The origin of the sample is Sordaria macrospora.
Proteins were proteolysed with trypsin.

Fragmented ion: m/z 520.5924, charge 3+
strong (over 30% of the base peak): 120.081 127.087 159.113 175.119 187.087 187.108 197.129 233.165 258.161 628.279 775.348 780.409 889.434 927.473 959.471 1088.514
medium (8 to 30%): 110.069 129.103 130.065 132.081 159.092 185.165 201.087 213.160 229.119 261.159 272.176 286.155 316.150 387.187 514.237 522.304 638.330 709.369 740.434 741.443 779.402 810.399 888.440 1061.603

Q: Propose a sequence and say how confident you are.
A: VWSVEAIFNSHDR [99%]

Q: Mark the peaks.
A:
imm H: 110.069
imm F: 120.081
imm W: 159.092
y1: 175.119
a2: 258.161
b2: 286.155
int SVE: 316.150
int SVEA: 387.187
y4: 514.237
y5: 628.279
y6: 775.348
y7: 888.440
y8: 959.471
y9: 1088.514
Likely also present: IFAAVMNFK, 2+, precursor 520.78. Ions: b2 261.159, y5 638.330, y6 709.369, y7 780.409, y8 927.473